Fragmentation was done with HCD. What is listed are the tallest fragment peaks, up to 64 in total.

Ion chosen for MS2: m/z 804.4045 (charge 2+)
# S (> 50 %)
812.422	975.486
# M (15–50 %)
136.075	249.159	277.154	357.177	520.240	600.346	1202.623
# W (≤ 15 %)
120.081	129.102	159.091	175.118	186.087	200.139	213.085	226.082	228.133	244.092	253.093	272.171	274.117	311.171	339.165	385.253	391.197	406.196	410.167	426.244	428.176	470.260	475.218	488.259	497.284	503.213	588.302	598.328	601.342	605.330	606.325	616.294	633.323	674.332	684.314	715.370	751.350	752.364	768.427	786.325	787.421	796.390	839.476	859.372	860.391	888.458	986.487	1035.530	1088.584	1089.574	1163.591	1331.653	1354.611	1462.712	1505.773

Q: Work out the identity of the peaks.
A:
175.12,y1 +R
272.17,y2 +P
385.25,y3 +I
600.35,y5 +SQ
715.37,y6 +D
812.42,y7 +P
975.49,y8 +Y
1088.58,y9 +I
1202.62,y10 +N
1331.65,y11 +E
277.15,b2 +YL
406.20,b3 +E
520.24,b4 +N
633.32,b5 +I
796.39,b6 +Y
503.21,b4-NH3
616.29,b5-NH3
249.16,a2
605.33,a5
200.14,int. NI-CO
213.09,int. PD
226.08,int. EN-H2O
228.13,int. NI
244.09,int. EN
339.17,int. LEN-H2O
357.18,int. LEN
391.20,int. NIY
428.18,int. PDSQ
470.26,int. LENI
136.08,imm(Y)

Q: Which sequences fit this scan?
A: YLENIYPDSQIPR (secure, 99%)

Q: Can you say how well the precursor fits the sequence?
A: Computed m/z 804.4068, giving -2.9 ppm error.